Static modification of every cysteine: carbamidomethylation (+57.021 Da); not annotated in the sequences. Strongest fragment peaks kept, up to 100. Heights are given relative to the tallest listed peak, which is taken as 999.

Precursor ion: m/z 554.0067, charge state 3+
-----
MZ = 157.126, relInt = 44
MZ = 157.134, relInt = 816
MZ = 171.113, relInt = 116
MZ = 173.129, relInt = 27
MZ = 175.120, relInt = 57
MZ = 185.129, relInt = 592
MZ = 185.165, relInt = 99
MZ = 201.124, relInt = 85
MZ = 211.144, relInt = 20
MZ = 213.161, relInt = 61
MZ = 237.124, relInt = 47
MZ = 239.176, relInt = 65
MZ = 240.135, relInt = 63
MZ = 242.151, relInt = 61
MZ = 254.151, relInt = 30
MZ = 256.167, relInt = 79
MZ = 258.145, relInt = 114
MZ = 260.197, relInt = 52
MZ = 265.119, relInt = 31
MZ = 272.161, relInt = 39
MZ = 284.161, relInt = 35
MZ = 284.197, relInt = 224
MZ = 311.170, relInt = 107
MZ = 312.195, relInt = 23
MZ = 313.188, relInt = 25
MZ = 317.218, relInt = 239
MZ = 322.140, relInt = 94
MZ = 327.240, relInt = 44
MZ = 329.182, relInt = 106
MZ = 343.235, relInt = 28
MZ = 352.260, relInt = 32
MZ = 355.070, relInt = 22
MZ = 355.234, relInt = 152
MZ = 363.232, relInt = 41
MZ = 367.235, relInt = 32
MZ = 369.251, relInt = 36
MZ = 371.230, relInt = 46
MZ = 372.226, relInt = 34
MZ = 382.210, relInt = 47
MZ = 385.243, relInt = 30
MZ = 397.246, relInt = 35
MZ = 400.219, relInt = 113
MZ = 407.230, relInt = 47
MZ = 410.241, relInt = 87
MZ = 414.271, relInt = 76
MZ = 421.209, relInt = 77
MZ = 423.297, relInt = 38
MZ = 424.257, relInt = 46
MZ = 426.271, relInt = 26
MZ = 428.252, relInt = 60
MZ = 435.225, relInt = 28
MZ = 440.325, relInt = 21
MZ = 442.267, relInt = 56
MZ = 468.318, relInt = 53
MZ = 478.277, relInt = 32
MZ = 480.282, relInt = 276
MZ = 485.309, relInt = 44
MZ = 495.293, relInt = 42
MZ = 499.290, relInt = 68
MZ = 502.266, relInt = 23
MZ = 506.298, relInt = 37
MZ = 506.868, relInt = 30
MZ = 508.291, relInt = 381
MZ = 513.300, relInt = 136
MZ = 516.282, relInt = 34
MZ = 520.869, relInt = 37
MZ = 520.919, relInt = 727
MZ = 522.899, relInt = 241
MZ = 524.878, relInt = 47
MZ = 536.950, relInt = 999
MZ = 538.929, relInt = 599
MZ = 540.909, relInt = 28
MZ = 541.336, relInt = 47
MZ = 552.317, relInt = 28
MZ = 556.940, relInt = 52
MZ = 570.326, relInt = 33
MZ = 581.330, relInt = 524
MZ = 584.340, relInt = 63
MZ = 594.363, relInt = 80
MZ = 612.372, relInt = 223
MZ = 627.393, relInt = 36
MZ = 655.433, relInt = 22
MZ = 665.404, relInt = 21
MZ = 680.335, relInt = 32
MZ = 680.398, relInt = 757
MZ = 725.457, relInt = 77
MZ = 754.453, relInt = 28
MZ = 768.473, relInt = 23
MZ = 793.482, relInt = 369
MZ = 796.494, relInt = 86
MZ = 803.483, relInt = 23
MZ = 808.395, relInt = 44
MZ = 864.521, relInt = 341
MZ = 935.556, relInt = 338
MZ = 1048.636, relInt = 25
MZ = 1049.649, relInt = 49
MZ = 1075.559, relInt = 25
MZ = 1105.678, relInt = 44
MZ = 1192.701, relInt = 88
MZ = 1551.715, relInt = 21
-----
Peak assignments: 260.197 y2, 317.218 y3, 480.282 y4, 581.330 y5, 680.398 y6, 793.482 y7, 397.246 y7²⁺, 864.521 y8, 935.556 y9, 1048.636 y10, 1192.701 y12, 185.129 b2, 284.197 b3, 355.234 b4, 468.318 b5, 612.372 b7, 725.457 b8, 796.494 b9, 594.363 b7-H2O, 157.134 a2, 327.240 a4, 440.325 a5, 171.113 int VA, 173.129 int LS-CO, 185.165 int LV-CO, 201.124 int LS, 213.161 int LV, 237.124 int TY-CO, 240.135 int LSG-H2O, 242.151 int GIA, 254.151 int ALS-H2O, 256.167 int IAA, 258.145 int LSG, 265.119 int TY, 272.161 int ALS, 313.188 int GIAA, 322.140 int TYG, 329.182 int ALSG, 369.251 int IAAI, 371.230 int VALS, 385.243 int AIVT, 421.209 int VTYG, 435.225 int TYGL
Matches:
  ALVALSGIAAIVTYGLK: almost certain, 99%
PTMs: none
Molecular formula: C78H134N18O21
Calculated monoisotopic mass: 1658.9971 Da
Precursor mass error: +0.7 ppm
Share of listed intensity explained: 56%
Bond coverage: 13 of 16
Organism: Chlamydomonas reinhardtii
Order not shown by the fragments: A1-L2, S6-G7, L16-K17

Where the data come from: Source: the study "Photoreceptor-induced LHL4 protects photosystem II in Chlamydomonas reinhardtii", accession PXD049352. Biological source: Chlamydomonas reinhardtii. Digested with trypsin. Instrument for these spectra: Orbitrap Exploris 480.